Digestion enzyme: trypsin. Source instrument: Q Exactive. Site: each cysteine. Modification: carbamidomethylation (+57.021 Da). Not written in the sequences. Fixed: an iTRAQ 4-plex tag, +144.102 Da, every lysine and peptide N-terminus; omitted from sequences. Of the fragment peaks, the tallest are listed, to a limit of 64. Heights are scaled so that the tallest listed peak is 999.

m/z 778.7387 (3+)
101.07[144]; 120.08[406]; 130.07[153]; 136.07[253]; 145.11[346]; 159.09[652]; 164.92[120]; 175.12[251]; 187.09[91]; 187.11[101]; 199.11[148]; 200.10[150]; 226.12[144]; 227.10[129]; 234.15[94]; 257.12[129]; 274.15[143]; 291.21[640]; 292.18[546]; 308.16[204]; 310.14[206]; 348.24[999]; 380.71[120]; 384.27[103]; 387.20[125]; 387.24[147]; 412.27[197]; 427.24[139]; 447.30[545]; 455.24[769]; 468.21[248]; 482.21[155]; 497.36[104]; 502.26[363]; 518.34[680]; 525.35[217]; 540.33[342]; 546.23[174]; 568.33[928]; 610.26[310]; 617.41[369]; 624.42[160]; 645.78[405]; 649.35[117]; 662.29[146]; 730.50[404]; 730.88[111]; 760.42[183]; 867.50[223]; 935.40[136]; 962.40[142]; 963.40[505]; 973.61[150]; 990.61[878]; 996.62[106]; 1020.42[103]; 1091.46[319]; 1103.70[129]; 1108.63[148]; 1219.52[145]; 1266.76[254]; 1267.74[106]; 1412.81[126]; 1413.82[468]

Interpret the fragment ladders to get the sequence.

Charge 3+ and m/z 778.7387 put the neutral mass of the precursor at 2333.194 Da.

The y ladder begins at 19.018 (water plus a proton) and is read from the C-terminus:
y1 291.21: +272.19 = K(+144.10)
y2 348.24: +57.03 = G
y3 447.30: +99.06 = V
y4 518.34: +71.04 = A
y5 617.41: +99.07 = V
y6 730.50: +113.09 = L/I
y ion 973.61: +243.11 = possibly G + W (order not shown)
Delta mass, final y ion to intact peptide (MH+): 1360.59 = a stretch that the mass alone does not identify

b series read N-terminus first; origin at a proton (1.007):
b1 274.15: +273.14 = E with the terminal +144.10
b2 387.24: +113.09 = L/I
b3 502.26: +115.02 = D
b4 662.29: +160.03 = C(+57.02)
b6 963.40: +301.11 = possibly D + W (order not shown)
b7 1091.46: +128.06 = Q
b8 1219.52: +128.06 = Q

From b 1219.52, y 973.61 and the neutral mass: 142.08 = perhaps A + A

The steps fix ELDC<301.11>QQ<142.08><243.11>LVAVGK, where a mass stands for residues that they leave open. Read L as L or I.

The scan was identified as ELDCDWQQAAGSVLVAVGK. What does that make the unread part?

DW weighs 301.106, for the gap of 301.11.
AA weighs 142.074, for the gap of 142.08.
GSV weighs 243.122, for the gap of 243.11.
Whole peptide: calculated 2333.193 Da, measured 2333.194.

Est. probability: 0.99
Fragment ions: 291.21 is y1 +K, 348.24 is y2 +G, 447.30 is y3 +V, 518.34 is y4 +A, 617.41 is y5 +V, 730.50 is y6 +L, 973.61 is y9 +GSV, 274.15 is b1 +E, 387.24 is b2 +L, 502.26 is b3 +D, 662.29 is b4 +C, 963.40 is b6 +DW, 1091.46 is b7 +Q, 1219.52 is b8 +Q, 935.40 is a6, 200.10 is int(AAG), 101.07 is Q immonium, 159.09 is W immonium, 145.11 is tag ion